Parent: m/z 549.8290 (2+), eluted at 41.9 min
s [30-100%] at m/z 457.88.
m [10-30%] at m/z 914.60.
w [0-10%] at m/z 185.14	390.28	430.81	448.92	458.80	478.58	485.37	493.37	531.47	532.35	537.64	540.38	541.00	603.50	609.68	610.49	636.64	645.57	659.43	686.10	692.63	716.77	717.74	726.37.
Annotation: 448.92 (y9-H2O(2+)), 457.88 (y9(2+)), 541.00 (p-H2O(2+)), 914.60 (y9)
Top candidate: IAPTLNVSVGK
Estimated confidence: 99%
Modifications: none; Error: -0.9 ppm; Matched intensity: 76%; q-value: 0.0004; Measured neutral mass: 1097.643 Da; Order not fixed by the main ion series: I1-A2, P3-K11

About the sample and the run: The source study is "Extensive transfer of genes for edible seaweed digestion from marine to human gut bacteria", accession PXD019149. Biological source: Bacteroides thetaiotaomicron. Cells harvested in mid-exponential phase; soluble proteome by sonication, then SDS-PAGE with 10 gel slices and trypsin digestion; nano-UPLC C18 reversed-phase on LTQ-Orbitrap. Experimental condition: strain: 3731. Digestion: trypsin. Instrument: LTQ Orbitrap Classic, CID. Fragment m/z values are accurate only to about 0.5.